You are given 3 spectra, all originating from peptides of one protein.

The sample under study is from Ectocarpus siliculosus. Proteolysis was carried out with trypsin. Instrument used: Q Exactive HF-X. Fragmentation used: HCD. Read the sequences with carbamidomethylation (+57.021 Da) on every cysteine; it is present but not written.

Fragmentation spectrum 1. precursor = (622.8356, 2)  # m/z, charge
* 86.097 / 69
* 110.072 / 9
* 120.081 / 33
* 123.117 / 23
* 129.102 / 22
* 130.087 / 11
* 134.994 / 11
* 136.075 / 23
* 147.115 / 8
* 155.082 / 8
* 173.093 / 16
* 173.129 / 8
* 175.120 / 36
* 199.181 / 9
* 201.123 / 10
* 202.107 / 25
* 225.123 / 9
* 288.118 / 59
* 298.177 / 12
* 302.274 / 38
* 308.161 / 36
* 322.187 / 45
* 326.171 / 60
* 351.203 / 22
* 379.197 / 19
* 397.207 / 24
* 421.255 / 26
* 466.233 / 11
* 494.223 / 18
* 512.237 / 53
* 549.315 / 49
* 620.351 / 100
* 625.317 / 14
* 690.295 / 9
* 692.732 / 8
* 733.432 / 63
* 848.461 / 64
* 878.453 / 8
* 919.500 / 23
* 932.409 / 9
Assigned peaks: 86.097 = immonium L/I | 120.081 = immonium F | 155.082 = int(TA-H2O) | 173.093 = int(TA) | 175.120 = y1 | 225.123 = b2 | 288.118 = int(TAD) | 298.177 = a3 | 308.161 = b3-H2O | 322.187 = y2 | 326.171 = b3 | 379.197 = b4-H2O | 397.207 = b4 | 421.255 = y3 | 494.223 = b5-H2O | 512.237 = b5 | 549.315 = y4 | 620.351 = y5 | 625.317 = b6 | 733.432 = y6 | 848.461 = y7 | 919.500 = y8
Top hit: (-17.03)-QLTADLAQVFR 99%

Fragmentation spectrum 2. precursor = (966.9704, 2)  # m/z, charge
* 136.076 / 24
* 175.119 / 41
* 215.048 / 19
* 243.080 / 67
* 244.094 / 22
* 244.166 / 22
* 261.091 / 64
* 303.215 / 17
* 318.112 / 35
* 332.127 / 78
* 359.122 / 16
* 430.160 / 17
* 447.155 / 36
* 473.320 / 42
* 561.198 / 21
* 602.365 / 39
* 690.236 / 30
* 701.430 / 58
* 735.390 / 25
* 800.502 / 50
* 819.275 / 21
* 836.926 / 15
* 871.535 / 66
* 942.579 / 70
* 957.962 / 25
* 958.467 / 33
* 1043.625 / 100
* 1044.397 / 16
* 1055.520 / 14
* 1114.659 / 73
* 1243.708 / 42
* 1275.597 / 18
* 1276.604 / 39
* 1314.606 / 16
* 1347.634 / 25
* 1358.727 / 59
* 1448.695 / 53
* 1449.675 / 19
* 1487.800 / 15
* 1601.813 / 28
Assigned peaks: 175.119 = y1 | 243.080 = b2-H2O | 244.094 = int(DQ) | 261.091 = b2 | 303.215 = y2 | 318.112 = int(MAD) | 332.127 = b3 | 359.122 = int(DQD) | 430.160 = int(ADQD) | 447.155 = b4 | 473.320 = y4 | 602.365 = y5 | 690.236 = b6 | 701.430 = y6 | 735.390 = y14-NH3²⁺ | 800.502 = y7 | 819.275 = b7 | 836.926 = y16²⁺ | 871.535 = y8 | 942.579 = y9 | 957.962 = p-H2O²⁺ | 958.467 = p-NH3²⁺ | 1043.625 = y10 | 1044.397 = b10-H2O | 1114.659 = y11 | 1243.708 = y12 | 1358.727 = y13 | 1601.813 = y15
Top hit: (+42.01)-SMADQDEATAAVVEGLKR 99%

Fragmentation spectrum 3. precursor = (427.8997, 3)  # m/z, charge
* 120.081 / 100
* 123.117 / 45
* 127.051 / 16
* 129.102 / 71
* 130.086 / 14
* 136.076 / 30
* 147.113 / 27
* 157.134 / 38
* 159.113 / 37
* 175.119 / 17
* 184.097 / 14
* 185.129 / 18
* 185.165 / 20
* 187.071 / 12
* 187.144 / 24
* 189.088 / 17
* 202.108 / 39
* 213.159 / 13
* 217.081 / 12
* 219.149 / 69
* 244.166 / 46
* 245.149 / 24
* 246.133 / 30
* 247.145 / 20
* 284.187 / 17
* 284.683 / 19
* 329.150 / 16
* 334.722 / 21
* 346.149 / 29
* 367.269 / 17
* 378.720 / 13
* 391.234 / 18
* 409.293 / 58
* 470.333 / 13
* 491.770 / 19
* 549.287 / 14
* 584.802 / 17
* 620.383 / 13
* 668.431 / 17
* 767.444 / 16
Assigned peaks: 120.081 = immonium F | 129.102 = y1-H2O | 130.086 = y1-NH3 | 147.113 = y1 | 157.134 = a2 | 185.129 = b2 | 244.166 = y2 | 391.234 = y3 | 491.770 = y8²⁺ | 549.287 = y9²⁺ | 584.802 = y10²⁺ | 620.383 = y5 | 767.444 = y6
Top hit: LADTNFTKFPK 99%

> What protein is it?
RME1, RME-1/EHD family ATPase with a C-terminal EH domain (RME1, D7G401).

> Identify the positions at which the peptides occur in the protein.
SMADQDEATAAVVEGLKR (2-19), QLTADLAQVFR (322-332), LADTNFTKFPK (355-365).

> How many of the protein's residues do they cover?
40 of 587 residues (7%).